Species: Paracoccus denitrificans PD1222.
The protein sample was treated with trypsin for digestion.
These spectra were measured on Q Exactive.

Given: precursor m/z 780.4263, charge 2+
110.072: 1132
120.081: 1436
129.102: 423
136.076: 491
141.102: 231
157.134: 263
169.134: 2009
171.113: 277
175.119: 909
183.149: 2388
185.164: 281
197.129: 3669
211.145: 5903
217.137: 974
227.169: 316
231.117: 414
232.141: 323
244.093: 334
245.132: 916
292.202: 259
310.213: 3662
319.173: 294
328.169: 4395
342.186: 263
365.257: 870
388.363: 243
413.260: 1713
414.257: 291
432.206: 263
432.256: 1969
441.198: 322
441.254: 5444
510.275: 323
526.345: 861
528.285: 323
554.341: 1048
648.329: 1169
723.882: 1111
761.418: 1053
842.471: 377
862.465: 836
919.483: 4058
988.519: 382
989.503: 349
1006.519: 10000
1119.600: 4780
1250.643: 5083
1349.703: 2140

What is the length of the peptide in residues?
Its length is 15 residues.

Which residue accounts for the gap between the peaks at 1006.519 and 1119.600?
The match is leucine or isoleucine (L/I): gap 113.081, residue mass 113.084.

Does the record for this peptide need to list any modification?
No, none to report.

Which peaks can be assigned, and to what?
- 175.119: y(1)
- 232.141: y(2)
- 319.173: y(3)
- 432.256: y(4)
- 648.329: y(6)
- 761.418: y(7)
- 862.465: y(8)
- 919.483: y(9)
- 1006.519: y(10)
- 1119.600: y(11)
- 1250.643: y(12)
- 1349.703: y(13)
- 723.882: y(14)++
- 211.145: b(2)
- 310.213: b(3)
- 441.254: b(4)
- 554.341: b(5)
- 292.202: b(3)-H2O
- 183.149: a(2)
- 413.260: a(4)
- 526.345: a(5)
- 169.134: internal PV-CO
- 197.129: internal PV
- 217.137: internal MI-CO
- 231.117: internal VM
- 245.132: internal MI
- 328.169: internal PVM
- 528.285: internal PVMIS

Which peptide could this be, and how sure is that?
LPVMISGTITDLSGR
Certainty: 0.99

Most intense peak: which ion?
For m/z 1006.519, the assignment is y(10): the last 10 residues (SGTITDLSGR), charge 1+.

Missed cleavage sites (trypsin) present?
None were missed.

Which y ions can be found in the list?
y1, y2, y3, y4, y6, y7, y8, y9, y10, y11, y12, y13 and y14.